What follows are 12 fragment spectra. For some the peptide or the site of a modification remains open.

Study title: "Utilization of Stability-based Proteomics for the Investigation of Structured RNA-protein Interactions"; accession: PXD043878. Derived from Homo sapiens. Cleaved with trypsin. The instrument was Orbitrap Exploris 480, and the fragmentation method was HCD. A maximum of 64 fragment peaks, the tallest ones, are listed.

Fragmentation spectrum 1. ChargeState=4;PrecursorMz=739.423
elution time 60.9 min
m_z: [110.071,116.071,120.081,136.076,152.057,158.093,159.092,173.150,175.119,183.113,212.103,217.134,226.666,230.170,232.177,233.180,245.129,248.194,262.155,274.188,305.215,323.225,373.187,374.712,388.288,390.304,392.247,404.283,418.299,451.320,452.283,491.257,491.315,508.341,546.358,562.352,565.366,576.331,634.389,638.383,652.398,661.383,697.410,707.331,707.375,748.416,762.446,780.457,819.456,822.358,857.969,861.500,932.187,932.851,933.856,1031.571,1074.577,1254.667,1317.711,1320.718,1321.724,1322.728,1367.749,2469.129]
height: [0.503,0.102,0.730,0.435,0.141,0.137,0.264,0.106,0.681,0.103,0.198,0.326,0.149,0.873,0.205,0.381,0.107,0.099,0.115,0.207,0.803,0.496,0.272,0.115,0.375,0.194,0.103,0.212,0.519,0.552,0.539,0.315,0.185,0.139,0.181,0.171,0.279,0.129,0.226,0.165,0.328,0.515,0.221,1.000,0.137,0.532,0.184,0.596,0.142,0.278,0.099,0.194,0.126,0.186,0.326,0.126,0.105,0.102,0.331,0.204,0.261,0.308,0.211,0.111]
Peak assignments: {"175.119": "y1 +R", "491.257": "y4 +TSQ", "707.331": "y6 +SE", "822.358": "y7 +D", "1254.667": "y8 +K(tmtpro)", "1367.749": "y9 +L", "857.969": "y12 2+ +SFL", "418.299": "b1 +(tmtpro)-L", "546.358": "b2 +Q", "661.383": "b3 +D", "158.093": "y1-NH3", "373.187": "y3-NH3", "390.304": "a1", "120.081": "Imm-F", "305.215": "tag ion"}
Match: (tmtpro)-LQDFK(tmtpro)SFLLK(tmtpro)DSETSQR
Confidence in the match: 0.99
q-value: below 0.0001 | Protein: Serine hydroxymethyltransferase, mitochondrial (SHMT2, P34897) | Organism: Homo sapiens | Neutral mass: 2953.663 Da

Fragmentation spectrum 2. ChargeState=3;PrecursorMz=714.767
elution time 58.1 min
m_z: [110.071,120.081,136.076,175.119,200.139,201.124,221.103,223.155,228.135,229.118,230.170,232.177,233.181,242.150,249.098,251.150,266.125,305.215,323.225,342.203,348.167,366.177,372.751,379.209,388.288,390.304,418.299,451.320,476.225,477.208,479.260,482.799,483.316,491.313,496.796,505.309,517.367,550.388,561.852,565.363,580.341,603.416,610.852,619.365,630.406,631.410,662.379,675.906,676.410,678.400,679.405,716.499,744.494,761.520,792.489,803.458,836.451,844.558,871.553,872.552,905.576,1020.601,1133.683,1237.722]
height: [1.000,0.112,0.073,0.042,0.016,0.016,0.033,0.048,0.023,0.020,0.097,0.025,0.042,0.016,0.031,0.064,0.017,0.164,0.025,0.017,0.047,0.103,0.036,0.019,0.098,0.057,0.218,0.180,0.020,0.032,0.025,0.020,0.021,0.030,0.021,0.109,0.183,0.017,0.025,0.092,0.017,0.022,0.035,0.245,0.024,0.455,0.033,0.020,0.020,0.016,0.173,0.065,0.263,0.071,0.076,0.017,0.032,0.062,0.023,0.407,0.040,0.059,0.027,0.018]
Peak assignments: {"451.320": "y1 +K(tmtpro)", "565.363": "y2 +N", "679.405": "y3 +N", "792.489": "y4 +L", "905.576": "y5 +L", "1020.601": "y6 +D", "1133.683": "y7 +L", "418.299": "b1 +(tmtpro)-L", "517.367": "b2 +V", "631.410": "b3 +N", "744.494": "b4 +L", "872.552": "b5 +Q", "505.309": "b6 2+ +H", "561.852": "b7 2+ +L", "1237.722": "b8 +D", "619.365": "b8 2+", "675.906": "b9 2+ +L", "662.379": "y3-NH3", "496.796": "b6-NH3 2+", "610.852": "b8-NH3 2+", "390.304": "a1", "603.416": "a3", "716.499": "a4", "844.558": "a5", "200.139": "internal-NL-CO", "201.124": "internal-LD-CO", "223.155": "internal-HL-CO", "228.135": "internal-NL", "229.118": "internal-LD", "242.150": "internal-LQ", "251.150": "internal-HL", "266.125": "internal-QH", "342.203": "internal-LDL", "366.177": "internal-HLD", "379.209": "internal-LQH", "479.260": "internal-HLDL", "110.071": "Imm-H", "305.215": "tag ion", "676.410": "b9 2+ M+1"}
Match: (tmtpro)-LVNLQHLDLLNNK(tmtpro)
Confidence in the match: 0.99
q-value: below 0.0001 | Protein: Leucine-rich repeat-containing protein 59 (LRRC59, Q96AG4) | Organism: Homo sapiens | Neutral mass: 2141.279 Da

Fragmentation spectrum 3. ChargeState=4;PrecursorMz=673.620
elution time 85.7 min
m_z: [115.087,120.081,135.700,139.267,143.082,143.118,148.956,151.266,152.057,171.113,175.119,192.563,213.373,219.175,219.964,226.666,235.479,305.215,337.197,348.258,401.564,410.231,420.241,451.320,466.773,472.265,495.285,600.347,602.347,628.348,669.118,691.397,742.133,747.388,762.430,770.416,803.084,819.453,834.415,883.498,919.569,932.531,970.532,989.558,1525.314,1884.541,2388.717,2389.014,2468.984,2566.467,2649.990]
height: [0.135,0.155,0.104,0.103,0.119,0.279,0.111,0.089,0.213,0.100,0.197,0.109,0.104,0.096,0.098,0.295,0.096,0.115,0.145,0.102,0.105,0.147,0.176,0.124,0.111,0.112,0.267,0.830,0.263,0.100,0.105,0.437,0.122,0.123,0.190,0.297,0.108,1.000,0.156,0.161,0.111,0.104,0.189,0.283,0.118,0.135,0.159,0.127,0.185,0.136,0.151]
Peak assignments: {"175.119": "y1 +R", "600.347": "y6", "747.388": "y7 +M(ox)", "834.415": "y8 +S", "420.241": "b1 +(tmtpro)-D", "691.397": "b4 +LSA", "762.430": "b5 +A", "819.453": "b6 +G", "932.531": "b7 +I", "989.558": "b8 +G", "770.416": "y8-CH4SO", "883.498": "y9-CH4SO", "970.532": "y10-CH4SO", "602.347": "b3-H2O", "669.118": "prec-H2O 4+", "115.087": "internal-AA-CO", "143.082": "internal-AA", "143.118": "internal-GI-CO", "171.113": "internal-GI", "305.215": "tag ion"}
Match: (tmtpro)-DLSAAGIGLLAAATQSLSM(ox)PASLGR
Confidence in the match: 0.90
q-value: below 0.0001 | Protein: Matrin-3 (MATR3, P43243) | Organism: Homo sapiens | Neutral mass: 2690.451 Da

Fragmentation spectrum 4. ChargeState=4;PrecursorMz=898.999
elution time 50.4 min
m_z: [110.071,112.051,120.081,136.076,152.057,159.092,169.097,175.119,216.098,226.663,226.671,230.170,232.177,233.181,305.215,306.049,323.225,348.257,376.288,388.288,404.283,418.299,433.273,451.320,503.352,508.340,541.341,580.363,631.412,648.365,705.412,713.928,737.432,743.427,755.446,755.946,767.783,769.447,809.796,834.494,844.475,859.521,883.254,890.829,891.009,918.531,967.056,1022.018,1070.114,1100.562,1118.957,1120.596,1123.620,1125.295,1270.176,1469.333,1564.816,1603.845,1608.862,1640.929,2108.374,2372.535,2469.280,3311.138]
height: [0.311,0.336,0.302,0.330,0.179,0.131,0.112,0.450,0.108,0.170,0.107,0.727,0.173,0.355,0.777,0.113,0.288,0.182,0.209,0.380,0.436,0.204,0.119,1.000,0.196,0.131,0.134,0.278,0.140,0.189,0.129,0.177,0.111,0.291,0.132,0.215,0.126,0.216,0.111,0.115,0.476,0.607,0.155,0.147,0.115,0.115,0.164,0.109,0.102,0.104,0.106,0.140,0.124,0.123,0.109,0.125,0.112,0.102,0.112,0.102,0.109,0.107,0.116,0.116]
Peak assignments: {"451.320": "y1 +K(tmtpro)", "580.363": "y2 +E", "743.427": "y3 +Y", "844.475": "y4 +T", "404.283": "b1 +(tmtpro)-V", "503.352": "b2 +V", "631.412": "b3 +Q", "859.521": "b5 +LD", "376.288": "a1", "136.076": "Imm-Y", "305.215": "tag ion"}
Match: (tmtpro)-VVQLDVRDNM(ox)VK(tmtpro)LNDGSQITYEK(tmtpro)
Confidence in the match: 0.90
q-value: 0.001 | Protein: Apoptosis-inducing factor 1, mitochondrial (AIFM1, O95831) | Organism: Homo sapiens | Neutral mass: 3591.967 Da

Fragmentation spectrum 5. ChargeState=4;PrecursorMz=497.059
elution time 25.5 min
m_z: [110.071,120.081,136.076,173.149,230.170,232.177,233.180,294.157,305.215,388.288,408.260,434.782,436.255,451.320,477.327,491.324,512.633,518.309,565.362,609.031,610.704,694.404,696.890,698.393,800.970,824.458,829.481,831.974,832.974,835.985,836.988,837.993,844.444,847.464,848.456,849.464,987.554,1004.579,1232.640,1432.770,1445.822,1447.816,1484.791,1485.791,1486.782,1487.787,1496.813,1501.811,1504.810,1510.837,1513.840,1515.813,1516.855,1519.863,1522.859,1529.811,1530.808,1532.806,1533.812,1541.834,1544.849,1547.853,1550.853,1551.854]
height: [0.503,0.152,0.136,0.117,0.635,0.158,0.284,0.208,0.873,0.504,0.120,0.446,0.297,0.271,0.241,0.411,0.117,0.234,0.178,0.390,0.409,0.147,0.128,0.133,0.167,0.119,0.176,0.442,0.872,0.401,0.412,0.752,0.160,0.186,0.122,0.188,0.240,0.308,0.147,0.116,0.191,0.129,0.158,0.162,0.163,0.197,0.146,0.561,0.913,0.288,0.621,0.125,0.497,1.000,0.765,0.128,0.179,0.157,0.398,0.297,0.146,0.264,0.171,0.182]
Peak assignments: {"451.320": "y1 +K(tmtpro)", "565.362": "y2 +N", "694.404": "y3 +E", "1004.579": "y6 +PGR", "436.255": "b1 +(tmtpro)-M", "434.782": "b2 2+ +K(tmtpro)", "491.324": "b3 2+ +L", "987.554": "y6-NH3", "408.260": "a1", "305.215": "tag ion"}
Match: (tmtpro)-MK(tmtpro)LPGRENK(tmtpro)
Confidence in the match: 0.90
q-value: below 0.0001 | Protein: Large ribosomal subunit protein eL18 (RPL18, Q07020) | Organism: Homo sapiens | Neutral mass: 1984.207 Da

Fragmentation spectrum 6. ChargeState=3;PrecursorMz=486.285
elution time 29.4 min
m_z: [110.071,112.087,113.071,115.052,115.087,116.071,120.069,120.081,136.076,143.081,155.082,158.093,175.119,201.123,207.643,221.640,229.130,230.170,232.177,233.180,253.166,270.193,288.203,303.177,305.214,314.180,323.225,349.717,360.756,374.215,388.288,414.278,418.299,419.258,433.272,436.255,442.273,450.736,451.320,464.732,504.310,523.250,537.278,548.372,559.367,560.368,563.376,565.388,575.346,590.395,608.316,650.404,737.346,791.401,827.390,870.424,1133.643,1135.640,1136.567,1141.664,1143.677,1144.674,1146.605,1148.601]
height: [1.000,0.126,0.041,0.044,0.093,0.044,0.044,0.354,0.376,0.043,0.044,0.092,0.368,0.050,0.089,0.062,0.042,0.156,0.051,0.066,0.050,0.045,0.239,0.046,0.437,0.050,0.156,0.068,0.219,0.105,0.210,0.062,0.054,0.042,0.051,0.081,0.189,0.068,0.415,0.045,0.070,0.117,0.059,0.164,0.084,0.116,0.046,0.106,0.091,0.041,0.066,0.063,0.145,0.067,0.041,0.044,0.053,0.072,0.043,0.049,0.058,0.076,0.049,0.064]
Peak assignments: {"451.320": "y1 +K(tmtpro)", "360.756": "y3 2+ +IR", "523.250": "b2 +(tmtpro)-CD", "737.346": "b4 +VD", "590.395": "y2-NH3", "112.087": "Imm-R-NH3", "305.214": "tag ion"}
Match: (tmtpro)-CDVDIRK(tmtpro)
Confidence in the match: 0.70
Close rivals: none of these (prob. 0.30)
Neutral mass: 1455.833 Da

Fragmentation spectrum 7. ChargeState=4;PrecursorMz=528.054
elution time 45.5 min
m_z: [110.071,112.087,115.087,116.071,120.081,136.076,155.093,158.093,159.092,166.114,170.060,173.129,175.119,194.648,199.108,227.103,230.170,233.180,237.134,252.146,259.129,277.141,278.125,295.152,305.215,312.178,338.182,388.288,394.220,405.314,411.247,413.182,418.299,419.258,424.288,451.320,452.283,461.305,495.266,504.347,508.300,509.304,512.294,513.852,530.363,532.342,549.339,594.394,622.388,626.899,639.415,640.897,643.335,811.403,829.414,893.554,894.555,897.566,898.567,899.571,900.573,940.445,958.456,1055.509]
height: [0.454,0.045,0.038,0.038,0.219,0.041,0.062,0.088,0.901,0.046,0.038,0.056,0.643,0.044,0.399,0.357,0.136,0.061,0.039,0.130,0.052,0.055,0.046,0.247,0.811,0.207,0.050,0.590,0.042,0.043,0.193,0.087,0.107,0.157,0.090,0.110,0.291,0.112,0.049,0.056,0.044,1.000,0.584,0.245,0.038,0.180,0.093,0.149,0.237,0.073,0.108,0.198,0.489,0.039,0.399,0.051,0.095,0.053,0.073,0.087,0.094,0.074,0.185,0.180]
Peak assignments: {"175.119": "y1 +R", "312.178": "y2 +H", "411.247": "y3 +V", "512.294": "y4 +T", "643.335": "y5 +M", "829.414": "y6 +W", "277.141": "y6 3+", "958.456": "y7 +E", "1055.509": "y8 +P", "452.283": "b1 +(tmtpro)-F", "509.304": "b2 +G", "622.388": "b3 +I", "640.897": "b6 2+ +K(tmtpro)PE", "158.093": "y1-NH3", "295.152": "y2-NH3", "394.220": "y3-NH3", "495.266": "y4-NH3", "811.403": "y6-H2O", "940.445": "y7-H2O", "424.288": "a1", "594.394": "a3", "199.108": "internal-PE-CO", "227.103": "internal-PE", "237.134": "internal-VH", "338.182": "internal-TVH", "413.182": "internal-PEW", "530.363": "internal-K(tmtpro)P", "110.071": "Imm-H", "112.087": "Imm-R-NH3", "120.081": "Imm-F", "159.092": "Imm-W", "305.215": "tag ion"}
Match: (tmtpro)-FGIK(tmtpro)PEWMTVHR
Confidence in the match: 0.99
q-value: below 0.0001 | Protein: Chromodomain-helicase-DNA-binding protein 3 (CHD3, Q12873) | Organism: Homo sapiens | Neutral mass: 2108.187 Da

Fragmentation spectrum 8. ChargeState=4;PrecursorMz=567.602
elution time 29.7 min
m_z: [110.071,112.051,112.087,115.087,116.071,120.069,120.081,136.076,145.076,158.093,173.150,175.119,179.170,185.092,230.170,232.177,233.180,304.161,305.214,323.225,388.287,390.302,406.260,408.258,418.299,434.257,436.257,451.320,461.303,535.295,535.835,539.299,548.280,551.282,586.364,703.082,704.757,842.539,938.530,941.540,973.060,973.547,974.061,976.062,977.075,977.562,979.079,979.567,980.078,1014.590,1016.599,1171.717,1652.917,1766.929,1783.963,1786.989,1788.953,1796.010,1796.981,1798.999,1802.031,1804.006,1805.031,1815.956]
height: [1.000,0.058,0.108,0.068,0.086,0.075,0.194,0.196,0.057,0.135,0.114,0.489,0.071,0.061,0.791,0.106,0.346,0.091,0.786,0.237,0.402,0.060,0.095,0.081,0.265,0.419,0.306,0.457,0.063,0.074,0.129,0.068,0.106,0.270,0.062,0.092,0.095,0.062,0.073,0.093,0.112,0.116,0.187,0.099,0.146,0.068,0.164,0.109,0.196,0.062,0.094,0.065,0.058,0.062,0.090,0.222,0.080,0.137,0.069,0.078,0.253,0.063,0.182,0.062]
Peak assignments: {"451.320": "y1 +K(tmtpro)", "1171.717": "y6", "586.364": "y6 2+", "436.257": "b1 +(tmtpro)-M", "551.282": "b2 +D", "408.258": "a1", "305.214": "tag ion"}
Match: (tmtpro)-MDK(tmtpro)ISSGGK(tmtpro)K(tmtpro)
Confidence in the match: 0.90
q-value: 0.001 | Protein: THO complex subunit 2 (THOC2, Q8NI27) | Organism: Homo sapiens | Neutral mass: 2266.379 Da

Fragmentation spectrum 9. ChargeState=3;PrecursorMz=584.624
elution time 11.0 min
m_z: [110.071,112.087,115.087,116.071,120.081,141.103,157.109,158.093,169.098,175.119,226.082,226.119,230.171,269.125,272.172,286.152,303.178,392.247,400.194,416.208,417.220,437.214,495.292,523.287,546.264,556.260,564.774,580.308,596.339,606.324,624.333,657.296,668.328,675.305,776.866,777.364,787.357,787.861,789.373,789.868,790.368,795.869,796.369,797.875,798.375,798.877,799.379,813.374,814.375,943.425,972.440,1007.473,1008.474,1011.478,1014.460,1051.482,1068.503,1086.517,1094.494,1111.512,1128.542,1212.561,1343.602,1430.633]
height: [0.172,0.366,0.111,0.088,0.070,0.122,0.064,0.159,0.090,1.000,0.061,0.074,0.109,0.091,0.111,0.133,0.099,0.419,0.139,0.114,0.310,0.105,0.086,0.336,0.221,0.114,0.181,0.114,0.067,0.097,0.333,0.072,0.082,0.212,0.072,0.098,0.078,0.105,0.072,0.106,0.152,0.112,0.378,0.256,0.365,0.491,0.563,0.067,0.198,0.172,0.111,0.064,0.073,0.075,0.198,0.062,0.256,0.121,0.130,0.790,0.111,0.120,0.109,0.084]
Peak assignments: {"175.119": "y1 +R", "303.178": "y2 +Q", "417.220": "y3 +N", "546.264": "y4 +E", "675.305": "y5 +E", "416.208": "y6 2+ +R", "1128.542": "y9 +PAE", "564.774": "y9 2+", "392.247": "b1 +(tmtpro)-S", "523.287": "b2 +M", "624.333": "b3 +T", "668.328": "b9 2+", "157.109": "y1-H2O", "158.093": "y1-NH3", "286.152": "y2-NH3", "400.194": "y3-NH3", "657.296": "y5-H2O", "814.375": "y6-NH3", "943.425": "y7-NH3", "1014.460": "y8-NH3", "1111.512": "y9-NH3", "556.260": "y9-NH3 2+", "1212.561": "y10-NH3", "1343.602": "y11-NH3", "606.324": "b3-H2O", "495.292": "a2", "596.339": "a3", "141.103": "internal-PA-CO", "169.098": "internal-PA", "112.087": "Imm-R-NH3"}
Match: (tmtpro)-SMTPAEREENQR
Confidence in the match: 0.99
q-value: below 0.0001 | Protein: Nucleosome-remodeling factor subunit BPTF (BPTF, Q12830) | Organism: Homo sapiens | Neutral mass: 1750.850 Da

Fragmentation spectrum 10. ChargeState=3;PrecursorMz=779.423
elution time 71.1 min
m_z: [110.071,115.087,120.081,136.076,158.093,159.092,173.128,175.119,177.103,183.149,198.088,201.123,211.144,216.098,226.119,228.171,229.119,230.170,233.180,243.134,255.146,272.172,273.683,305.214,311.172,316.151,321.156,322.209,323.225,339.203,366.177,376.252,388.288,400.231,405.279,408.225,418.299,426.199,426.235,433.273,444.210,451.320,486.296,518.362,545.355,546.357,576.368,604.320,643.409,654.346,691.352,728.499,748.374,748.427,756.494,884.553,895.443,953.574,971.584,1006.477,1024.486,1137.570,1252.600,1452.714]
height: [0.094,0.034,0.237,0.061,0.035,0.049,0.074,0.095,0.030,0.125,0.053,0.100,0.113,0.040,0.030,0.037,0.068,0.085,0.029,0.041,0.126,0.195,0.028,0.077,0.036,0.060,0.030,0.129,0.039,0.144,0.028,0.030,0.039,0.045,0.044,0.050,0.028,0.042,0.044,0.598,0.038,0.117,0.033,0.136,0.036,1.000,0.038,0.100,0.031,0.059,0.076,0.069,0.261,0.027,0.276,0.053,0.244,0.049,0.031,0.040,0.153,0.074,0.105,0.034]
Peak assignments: {"175.119": "y1 +R", "272.172": "y2 +P", "400.231": "y3 +Q", "604.320": "y5 +GF", "691.352": "y6 +S", "748.374": "y7 +G", "895.443": "y8 +F", "1024.486": "y9 +E", "1137.570": "y10 +L", "1252.600": "y11 +D", "1452.714": "y13 +SL", "433.273": "b1 +(tmtpro)-Q", "546.357": "b2 +I", "643.409": "b3 +P", "756.494": "b4 +L", "884.553": "b5 +Q", "971.584": "b6 +S", "158.093": "y1-NH3", "255.146": "y2-NH3", "366.177": "y7-NH3 2+", "1006.477": "y9-H2O", "953.574": "b6-H2O", "405.279": "a1", "518.362": "a2", "728.499": "a4", "173.128": "internal-SL-CO", "183.149": "internal-IP-CO", "198.088": "internal-QS-H2O", "201.123": "internal-SL", "211.144": "internal-IP", "216.098": "internal-QS", "226.119": "internal-QP", "229.119": "internal-LD", "243.134": "internal-LE", "316.151": "internal-SLD", "339.203": "internal-PLQ", "426.235": "internal-PLQS", "444.210": "internal-QSLD", "654.346": "internal-PLQSLD", "120.081": "Imm-F", "305.214": "tag ion"}
Match: (tmtpro)-QIPLQSLDLEFGSGFQPR
Confidence in the match: 0.99
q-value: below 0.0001 | Protein: ER membrane protein complex subunit 1 (EMC1, Q8N766) | Organism: Homo sapiens | Neutral mass: 2335.247 Da

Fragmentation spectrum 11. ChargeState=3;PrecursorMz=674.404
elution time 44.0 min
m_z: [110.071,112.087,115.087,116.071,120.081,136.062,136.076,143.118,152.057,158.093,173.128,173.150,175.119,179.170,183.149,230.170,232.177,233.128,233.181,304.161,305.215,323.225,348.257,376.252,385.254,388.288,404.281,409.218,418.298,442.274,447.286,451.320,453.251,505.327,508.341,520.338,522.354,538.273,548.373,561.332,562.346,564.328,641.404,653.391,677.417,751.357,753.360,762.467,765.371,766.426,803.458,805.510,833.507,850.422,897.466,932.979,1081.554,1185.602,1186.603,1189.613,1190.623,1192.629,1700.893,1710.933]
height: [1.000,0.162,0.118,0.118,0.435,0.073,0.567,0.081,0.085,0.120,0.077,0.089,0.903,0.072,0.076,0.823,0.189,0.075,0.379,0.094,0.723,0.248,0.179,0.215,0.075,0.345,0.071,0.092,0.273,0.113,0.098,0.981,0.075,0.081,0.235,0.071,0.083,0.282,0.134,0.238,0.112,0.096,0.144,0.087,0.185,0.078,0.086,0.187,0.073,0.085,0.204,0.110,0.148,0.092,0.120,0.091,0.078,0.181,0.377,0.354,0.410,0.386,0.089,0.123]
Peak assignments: {"451.320": "y1 +K(tmtpro)", "508.341": "y2 +G", "376.252": "b1 +(tmtpro)-A", "447.286": "b2 +A", "561.332": "b3 +N", "803.458": "b5 +LE", "348.257": "a1", "120.081": "Imm-F", "305.215": "tag ion"}
Match: (tmtpro)-AANLEMFK(tmtpro)GK(tmtpro)
Confidence in the match: 0.99
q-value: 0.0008 | Protein: Transcriptional repressor p66-beta (GATAD2B, Q8WXI9) | Organism: Homo sapiens | Neutral mass: 2020.190 Da

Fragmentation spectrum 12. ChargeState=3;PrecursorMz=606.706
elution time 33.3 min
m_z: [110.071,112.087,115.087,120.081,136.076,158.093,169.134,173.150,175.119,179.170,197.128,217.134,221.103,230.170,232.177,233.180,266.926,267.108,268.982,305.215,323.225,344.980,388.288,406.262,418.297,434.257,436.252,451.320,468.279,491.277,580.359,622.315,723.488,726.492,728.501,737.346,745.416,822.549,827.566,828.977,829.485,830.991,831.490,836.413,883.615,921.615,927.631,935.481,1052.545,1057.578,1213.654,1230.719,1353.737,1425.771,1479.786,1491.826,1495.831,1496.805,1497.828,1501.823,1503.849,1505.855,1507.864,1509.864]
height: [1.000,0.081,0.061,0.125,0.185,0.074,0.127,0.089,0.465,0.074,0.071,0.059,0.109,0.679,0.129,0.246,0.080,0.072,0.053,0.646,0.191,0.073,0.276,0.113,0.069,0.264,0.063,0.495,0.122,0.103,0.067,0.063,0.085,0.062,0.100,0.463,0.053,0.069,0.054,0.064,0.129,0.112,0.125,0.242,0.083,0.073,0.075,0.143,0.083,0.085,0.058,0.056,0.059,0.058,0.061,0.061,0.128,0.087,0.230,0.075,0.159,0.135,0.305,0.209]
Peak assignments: {"451.320": "y1 +K(tmtpro)", "883.615": "y2 +K(tmtpro)", "434.257": "b1 +(tmtpro)-E", "491.277": "b2 +G", "622.315": "b3 +M", "737.346": "b4 +D", "836.413": "b5 +V", "935.481": "b6 +V", "406.262": "a1", "305.215": "tag ion"}
Match: (tmtpro)-EGMDVVK(tmtpro)K(tmtpro)
Confidence in the match: 0.99
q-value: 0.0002 | Protein: Peptidyl-prolyl cis-trans isomerase F, mitochondrial (PPIF, P30405) | Organism: Homo sapiens | Neutral mass: 1817.096 Da